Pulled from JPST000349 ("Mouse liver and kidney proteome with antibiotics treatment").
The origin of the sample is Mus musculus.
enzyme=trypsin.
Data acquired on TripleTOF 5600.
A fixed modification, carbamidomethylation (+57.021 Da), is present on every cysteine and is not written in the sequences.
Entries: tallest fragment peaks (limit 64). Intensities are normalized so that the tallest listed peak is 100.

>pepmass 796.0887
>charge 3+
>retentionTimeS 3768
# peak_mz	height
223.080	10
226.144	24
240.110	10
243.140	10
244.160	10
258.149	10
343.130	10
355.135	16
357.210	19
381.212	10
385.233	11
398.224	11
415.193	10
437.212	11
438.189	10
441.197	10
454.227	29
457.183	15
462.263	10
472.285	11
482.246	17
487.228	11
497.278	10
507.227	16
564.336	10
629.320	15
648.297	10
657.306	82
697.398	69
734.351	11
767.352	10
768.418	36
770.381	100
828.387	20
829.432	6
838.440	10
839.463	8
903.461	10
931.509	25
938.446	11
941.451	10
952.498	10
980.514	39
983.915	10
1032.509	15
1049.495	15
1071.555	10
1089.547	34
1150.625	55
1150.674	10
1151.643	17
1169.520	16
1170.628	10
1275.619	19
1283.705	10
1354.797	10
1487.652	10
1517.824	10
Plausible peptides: {"LSDGHFIPILGFGTYAPQEVPK": 0.90}
Modified residues: none; Calculated mass: 2385.2369 Da; Cleavages seen: 8 of 21; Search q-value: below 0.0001; Organism: Mus musculus; Measured neutral mass: 2385.244 Da; Order not fixed by the main ion series: L1-F6, P8-I9, L10-G11, G13-Y15, P17-Q18, E19-K22
Identified fragments:
ion	m/z
y4	472.285
y6	697.398
y7	768.418
y10	1089.547
b6	657.306
b7	770.381
b9	980.514
b11	1150.625
y10-H2O	1071.555
y12-H2O	1275.619
int. PQEV	454.227
int. DGHF	457.183